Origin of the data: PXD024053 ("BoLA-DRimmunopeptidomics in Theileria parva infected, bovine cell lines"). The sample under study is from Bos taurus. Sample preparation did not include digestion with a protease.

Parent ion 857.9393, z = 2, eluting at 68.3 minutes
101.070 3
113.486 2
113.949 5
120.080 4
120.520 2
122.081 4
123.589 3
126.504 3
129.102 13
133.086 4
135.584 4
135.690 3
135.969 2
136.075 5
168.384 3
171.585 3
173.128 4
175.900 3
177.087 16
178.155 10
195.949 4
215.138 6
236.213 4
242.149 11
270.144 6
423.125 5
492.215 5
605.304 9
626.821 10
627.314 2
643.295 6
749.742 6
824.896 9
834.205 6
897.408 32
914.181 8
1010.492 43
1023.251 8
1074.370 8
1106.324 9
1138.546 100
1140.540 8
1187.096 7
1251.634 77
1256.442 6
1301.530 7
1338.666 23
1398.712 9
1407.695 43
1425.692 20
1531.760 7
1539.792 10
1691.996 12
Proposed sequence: GDRYIYEIQLSSITG [0.99]
Modifications: none
Elemental formula: C76H119N19O26
Calculated monoisotopic mass: 1713.8574 Da
Error: +3.9 ppm
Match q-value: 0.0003
Neutral mass: 1713.864 Da
Fragment assignments:
101.070	immonium Q
136.075	immonium Y
177.087	y2
215.138	internal IT
242.149	internal IQ
492.215	b4
605.304	b5
897.408	b7
1010.492	b8
1138.546	b9
1251.634	b10
1338.666	b11
1407.695	b12-H2O
1425.692	b12